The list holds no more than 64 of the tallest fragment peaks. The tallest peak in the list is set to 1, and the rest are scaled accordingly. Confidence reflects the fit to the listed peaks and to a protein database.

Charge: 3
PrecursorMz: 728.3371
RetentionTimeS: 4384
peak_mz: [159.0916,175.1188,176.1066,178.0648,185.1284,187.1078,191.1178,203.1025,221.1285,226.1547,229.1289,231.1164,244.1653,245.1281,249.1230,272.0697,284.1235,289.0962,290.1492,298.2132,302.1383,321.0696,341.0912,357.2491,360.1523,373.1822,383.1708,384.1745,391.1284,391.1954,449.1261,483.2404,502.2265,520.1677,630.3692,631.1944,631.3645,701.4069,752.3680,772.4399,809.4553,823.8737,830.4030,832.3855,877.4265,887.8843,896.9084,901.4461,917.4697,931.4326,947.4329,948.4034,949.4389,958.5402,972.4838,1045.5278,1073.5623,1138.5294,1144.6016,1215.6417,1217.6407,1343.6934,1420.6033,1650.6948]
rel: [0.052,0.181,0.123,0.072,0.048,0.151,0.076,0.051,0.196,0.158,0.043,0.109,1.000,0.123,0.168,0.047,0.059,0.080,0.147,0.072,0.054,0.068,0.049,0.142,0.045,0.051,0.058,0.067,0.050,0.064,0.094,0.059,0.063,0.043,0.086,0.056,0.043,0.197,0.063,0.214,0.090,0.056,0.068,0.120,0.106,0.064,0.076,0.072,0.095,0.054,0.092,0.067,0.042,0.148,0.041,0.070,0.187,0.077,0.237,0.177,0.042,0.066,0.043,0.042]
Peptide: AAFTEC[Carbamidomethyl]C[Carbamidomethyl]QAADK[Carboxymethyl]AAC[Carbamidomethyl]LLPK
ID confidence: likely, 75%
Runners-up: anything else - unlikely, 25%
Measured neutral mass: 2181.989 Da
Labelled peaks: {"244.1653": "y(2)", "357.2491": "y(3)", "630.3692": "y(5)", "701.4069": "y(6)", "772.4399": "y(7)", "958.5402": "y(8)", "1073.5623": "y(9)", "1144.6016": "y(10)", "1215.6417": "y(11)", "1343.6934": "y(12)", "752.3680": "y(13)(2+)", "832.3855": "y(14)(2+)", "896.9084": "y(15)(2+)", "947.4329": "y(16)(2+)", "290.1492": "b(3)", "391.1954": "b(4)", "226.1547": "y(2)-H2O", "823.8737": "y(14)-NH3(2+)", "373.1822": "b(4)-H2O", "502.2265": "b(5)-H2O", "221.1285": "internal FT-CO", "249.1230": "internal FT", "289.0962": "internal C[Carbamidomethyl]Q", "321.0696": "internal C[Carbamidomethyl]C[Carbamidomethyl]", "391.1284": "internal TEC[Carbamidomethyl]", "449.1261": "internal C[Carbamidomethyl]C[Carbamidomethyl]Q", "520.1677": "internal C[Carbamidomethyl]C[Carbamidomethyl]QA"}

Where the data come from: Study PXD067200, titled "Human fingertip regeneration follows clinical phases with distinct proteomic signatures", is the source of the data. Sample: Homo sapiens. Sample conditions: material: wound fluid; clinical group: fingertip amputation wound; treatment: silicone finger cap. Protein digestion was performed with trypsin. Note that the instrument was Q Exactive HF.